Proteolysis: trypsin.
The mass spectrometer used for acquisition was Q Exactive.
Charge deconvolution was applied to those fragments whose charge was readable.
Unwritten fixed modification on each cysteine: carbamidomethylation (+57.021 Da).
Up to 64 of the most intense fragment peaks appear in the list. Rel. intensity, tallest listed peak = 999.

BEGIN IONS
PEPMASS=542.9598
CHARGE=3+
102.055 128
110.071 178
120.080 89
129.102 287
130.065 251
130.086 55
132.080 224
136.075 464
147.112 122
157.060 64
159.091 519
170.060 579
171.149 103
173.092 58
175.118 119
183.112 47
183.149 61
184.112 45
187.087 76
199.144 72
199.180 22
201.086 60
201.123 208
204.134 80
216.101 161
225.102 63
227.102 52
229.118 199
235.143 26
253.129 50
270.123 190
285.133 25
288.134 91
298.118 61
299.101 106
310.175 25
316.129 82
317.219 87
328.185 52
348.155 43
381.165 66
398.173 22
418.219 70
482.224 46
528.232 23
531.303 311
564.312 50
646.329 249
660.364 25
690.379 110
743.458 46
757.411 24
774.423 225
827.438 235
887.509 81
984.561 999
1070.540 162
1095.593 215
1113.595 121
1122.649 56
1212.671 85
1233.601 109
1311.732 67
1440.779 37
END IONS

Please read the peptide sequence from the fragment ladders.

The neutral mass calculated from the precursor m/z 542.9598 and charge 3+ is 1625.858 Da.

y series, read from the C-terminus, starting from water plus a proton (19.018):
y1 175.118: +156.100 = R
y3 418.219: +243.101 = maybe D + Q, or E + N, or G + W; order not shown
y4 531.303: +113.084 = L/I
y5 646.329: +115.026 = D
y6 774.423: +128.094 = K
y7 887.509: +113.086 = L/I
y8 984.561: +97.052 = P
y9 1113.595: +129.034 = E
y10 1212.671: +99.076 = V
y11 1311.732: +99.061 = V
y12 1440.779: +129.047 = E
Spacing between the final y ion and MH+: 186.09 = W

These steps get as far as WEVVEPLKDL{243.101}R, leaving the gaps open. L = Leu or Ile.

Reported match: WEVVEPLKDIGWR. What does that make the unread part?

243.101 = GW (calculated 243.101)
The peptide's calculated mass is 1625.857 Da.

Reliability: 99%
Annotation:
102.06 → immonium E
159.09 → immonium W
175.12 → y1
288.13 → a2
298.12 → b2-H2O
310.18 → int. EVV-H2O
316.13 → b2
328.19 → int. EVV
418.22 → y3
531.30 → y4
646.33 → y5
774.42 → y6
887.51 → y7
984.56 → y8
1095.59 → y9-H2O
1113.60 → y9
1212.67 → y10
1311.73 → y11
1440.78 → y12